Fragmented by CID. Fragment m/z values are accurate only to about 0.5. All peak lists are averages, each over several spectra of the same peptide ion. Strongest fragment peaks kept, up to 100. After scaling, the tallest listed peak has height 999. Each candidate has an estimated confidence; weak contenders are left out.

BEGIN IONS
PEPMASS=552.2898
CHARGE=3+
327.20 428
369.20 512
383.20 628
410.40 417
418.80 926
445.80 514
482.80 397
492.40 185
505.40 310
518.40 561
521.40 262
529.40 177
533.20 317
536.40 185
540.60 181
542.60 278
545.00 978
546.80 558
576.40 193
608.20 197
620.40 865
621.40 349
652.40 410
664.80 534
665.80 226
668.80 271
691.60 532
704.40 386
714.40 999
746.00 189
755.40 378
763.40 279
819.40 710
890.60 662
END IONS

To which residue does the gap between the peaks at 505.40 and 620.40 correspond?
Spacing 115.00 -> aspartate (D), residue mass 115.03.

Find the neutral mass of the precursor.
1653.848 Da = 3 × (m/z − 1.00728).

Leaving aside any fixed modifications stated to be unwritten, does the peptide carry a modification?
No.

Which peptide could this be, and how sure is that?
NLVNNPLAQADWATK
Match confidence: 99%

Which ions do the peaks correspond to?
y4 = 505.40; y5 = 620.40; y6 = 691.60; y7 = 819.40; y7++ = 410.40; y8 = 890.60; y8++ = 445.80; y11++ = 608.20; y12++ = 664.80; y13++ = 714.40; b3 = 327.20; b6 = 652.40; b7++ = 383.20; b8++ = 418.80; b9++ = 482.80; b10++ = 518.40; b12++ = 668.80; b13++ = 704.40; b14-H2O++ = 746.00; y5 isotope = 621.40